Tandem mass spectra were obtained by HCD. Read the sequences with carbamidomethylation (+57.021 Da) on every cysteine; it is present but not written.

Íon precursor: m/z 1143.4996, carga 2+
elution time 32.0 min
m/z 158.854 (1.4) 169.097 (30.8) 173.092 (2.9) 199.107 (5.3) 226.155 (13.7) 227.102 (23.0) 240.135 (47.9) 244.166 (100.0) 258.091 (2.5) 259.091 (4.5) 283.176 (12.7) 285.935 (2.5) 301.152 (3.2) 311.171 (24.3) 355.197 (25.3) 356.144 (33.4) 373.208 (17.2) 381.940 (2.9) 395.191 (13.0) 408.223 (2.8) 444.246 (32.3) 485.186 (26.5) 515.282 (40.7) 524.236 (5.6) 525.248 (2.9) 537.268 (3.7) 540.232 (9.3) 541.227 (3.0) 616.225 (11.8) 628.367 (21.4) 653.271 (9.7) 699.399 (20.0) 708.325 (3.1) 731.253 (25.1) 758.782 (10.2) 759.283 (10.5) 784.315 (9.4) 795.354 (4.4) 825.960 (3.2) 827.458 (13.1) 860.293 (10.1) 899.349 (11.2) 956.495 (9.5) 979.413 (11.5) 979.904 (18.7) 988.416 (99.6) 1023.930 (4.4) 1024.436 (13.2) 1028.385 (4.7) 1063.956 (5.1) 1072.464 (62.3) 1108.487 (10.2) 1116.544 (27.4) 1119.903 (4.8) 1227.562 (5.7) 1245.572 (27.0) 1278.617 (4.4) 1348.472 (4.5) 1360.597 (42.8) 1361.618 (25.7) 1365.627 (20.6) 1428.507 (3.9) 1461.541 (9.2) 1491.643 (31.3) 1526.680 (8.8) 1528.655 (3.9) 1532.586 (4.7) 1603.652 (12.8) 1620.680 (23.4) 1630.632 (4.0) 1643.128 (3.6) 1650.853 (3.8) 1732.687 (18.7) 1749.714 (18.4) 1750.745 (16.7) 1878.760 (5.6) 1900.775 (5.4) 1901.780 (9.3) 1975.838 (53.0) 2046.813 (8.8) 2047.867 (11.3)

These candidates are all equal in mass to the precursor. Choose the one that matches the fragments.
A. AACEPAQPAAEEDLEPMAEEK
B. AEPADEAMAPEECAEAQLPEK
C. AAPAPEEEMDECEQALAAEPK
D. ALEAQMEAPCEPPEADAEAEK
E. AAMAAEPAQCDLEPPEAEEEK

Answer: C, AAPAPEEEMDECEQALAAEPK.

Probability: 0.99
Fragment assignments: y2 at 244.166, y3 at 373.208, y4 at 444.246, y5 at 515.282, y6 at 628.367, y7 at 699.399, y8 at 827.458, y9 at 956.495, y10 at 1116.544, y11 at 1245.572, y12 at 1360.597, y13 at 1491.643, y14 at 1620.680, y15 at 1749.714, y16 at 1878.760, y17 at 1975.838, y17^2+ at 988.416, y18^2+ at 1023.930, y19^2+ at 1072.464, b3 at 240.135, b4 at 311.171, b5 at 408.223, b6 at 537.268, b8 at 795.354, y2-18 at 226.155, y3-18 at 355.197, y11-18 at 1227.562, y14-17 at 1603.652, y15-17 at 1732.687, y17-18^2+ at 979.413, y17-17^2+ at 979.904, y19-17^2+ at 1063.956, a4 at 283.176, AP internal at 169.097, PE-28 internal at 199.107, PE internal at 227.102, EE internal at 259.091, PEE internal at 356.144, PAPE internal at 395.191, PEEE internal at 485.186, PAPEE internal at 524.236, PEEEM internal at 616.225, PEEEMD internal at 731.253